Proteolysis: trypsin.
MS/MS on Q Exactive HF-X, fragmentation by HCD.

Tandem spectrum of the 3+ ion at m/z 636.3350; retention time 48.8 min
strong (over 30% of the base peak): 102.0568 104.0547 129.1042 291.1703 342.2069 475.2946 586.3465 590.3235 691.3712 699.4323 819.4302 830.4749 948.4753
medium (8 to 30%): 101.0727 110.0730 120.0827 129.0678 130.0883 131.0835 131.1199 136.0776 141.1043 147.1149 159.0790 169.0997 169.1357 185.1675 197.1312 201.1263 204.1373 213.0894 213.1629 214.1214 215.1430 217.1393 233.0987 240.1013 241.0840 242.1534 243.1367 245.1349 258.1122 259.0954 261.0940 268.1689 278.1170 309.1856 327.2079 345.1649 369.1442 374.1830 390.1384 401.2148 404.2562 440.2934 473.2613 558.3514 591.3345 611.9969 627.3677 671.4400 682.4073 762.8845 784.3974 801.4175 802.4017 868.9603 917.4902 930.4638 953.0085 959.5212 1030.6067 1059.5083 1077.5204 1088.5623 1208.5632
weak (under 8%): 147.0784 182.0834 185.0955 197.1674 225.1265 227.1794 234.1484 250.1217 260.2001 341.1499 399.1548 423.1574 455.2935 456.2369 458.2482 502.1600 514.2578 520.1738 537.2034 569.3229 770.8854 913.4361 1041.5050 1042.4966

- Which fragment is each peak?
  b6	699.43
y7	691.37
y3	291.17
imm(M)	104.05
y8	819.43
b5	586.35
imm(E)	102.06
b7	830.47
y6	590.32
y1-H2O	129.10
y5	475.29
y9	948.48
VL internal	213.16
b8	959.52
b4	473.26
VL-CO internal	185.17
ME internal	261.09
y2	204.14
y4	404.26
y8-NH3	802.40
y1	147.11
y10	1077.52
y8-H2O^2+	401.21
EQ-H2O internal	240.10
EE-H2O internal	241.08
LM-CO internal	217.14
EE internal	259.10
y9-H2O	930.46
imm(Q)	101.07
y10-H2O	1059.51
ME-CO internal	233.10
b9	1088.56
NVL internal	327.21
a6	671.44
MEE internal	390.14
y8-H2O	801.42
LM internal	245.13
NVLL internal	440.29
MNV internal	345.16
EQ internal	258.11
a5	558.35
y11	1208.56
b6-NH3	682.41
LS internal	201.13
y1-NH3	130.09
NV internal	214.12
b5-NH3	569.32
b4-NH3	456.24
LL internal	227.18
MNVL internal	458.25

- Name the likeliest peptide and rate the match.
    KMNVLLMEEQTDALSGK - 0.99

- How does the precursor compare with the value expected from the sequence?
  That is an error of +15.3 ppm, since the calculated m/z is 636.3253.

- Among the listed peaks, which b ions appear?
  b4, b5, b6, b7, b8 and b9.

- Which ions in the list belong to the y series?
  y1, y2, y3, y4, y5, y6, y7, y8, y9, y10 and y11.